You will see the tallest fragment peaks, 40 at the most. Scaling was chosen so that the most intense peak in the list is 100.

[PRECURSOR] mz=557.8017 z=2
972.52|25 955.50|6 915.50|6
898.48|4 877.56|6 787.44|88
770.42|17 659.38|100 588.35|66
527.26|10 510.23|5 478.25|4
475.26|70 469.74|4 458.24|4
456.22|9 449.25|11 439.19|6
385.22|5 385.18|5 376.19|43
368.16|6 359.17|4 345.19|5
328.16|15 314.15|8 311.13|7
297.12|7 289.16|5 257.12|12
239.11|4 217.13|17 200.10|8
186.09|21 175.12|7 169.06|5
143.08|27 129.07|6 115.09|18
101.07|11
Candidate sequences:
1) AAGQQAIVSNR 0.99
Modifications: none
Monoisotopic mass: 1113.5891 Da
Error: -0.2 ppm
Matched intensity: 90%
Bond coverage: 9 of 10
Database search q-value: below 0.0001
Taxon: Akkermansia muciniphila
Observed mass: 1113.589 Da
Order not fixed by the main ion series: none
Marked peaks:
m/z 659.38: y6
m/z 787.44: y7
m/z 475.26: y4
m/z 588.35: y5
m/z 376.19: y3
m/z 143.08: b2
m/z 972.52: y9
m/z 186.09: int(GQ)
m/z 115.09: a2
m/z 770.42: y7-NH3
m/z 328.16: b4
m/z 257.12: int(QQ)
m/z 101.07: imm. Q
m/z 449.25: y8-H2O^2
m/z 456.22: b5
m/z 200.10: b3
m/z 314.15: int(GQQ)
m/z 311.13: b4-NH3
m/z 175.12: y1
m/z 955.50: y9-NH3
m/z 129.07: int(AG)
m/z 439.19: b5-NH3
m/z 915.50: y8
m/z 510.23: b6-NH3
m/z 385.22: y7-H2O^2
m/z 289.16: y2
m/z 478.25: y9-NH3^2
m/z 458.24: y4-NH3
m/z 359.17: y3-NH3
m/z 898.48: y8-NH3

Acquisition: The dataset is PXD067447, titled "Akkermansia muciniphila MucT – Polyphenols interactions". In terms of species, the sample is from Akkermansia muciniphila ATCC BAA-835. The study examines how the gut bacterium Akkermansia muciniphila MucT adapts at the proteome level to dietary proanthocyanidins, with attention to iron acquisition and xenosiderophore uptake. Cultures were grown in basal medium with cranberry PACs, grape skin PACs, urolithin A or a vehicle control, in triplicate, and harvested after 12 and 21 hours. Sample details: strain: MucT (ATCC BAA-835); material: cells; medium: basal medium; treatment: vehicle control; time: 21 h. The protease here was trypsin. The mass spectrometer used was Orbitrap Exploris 480, with HCD as the fragmentation method.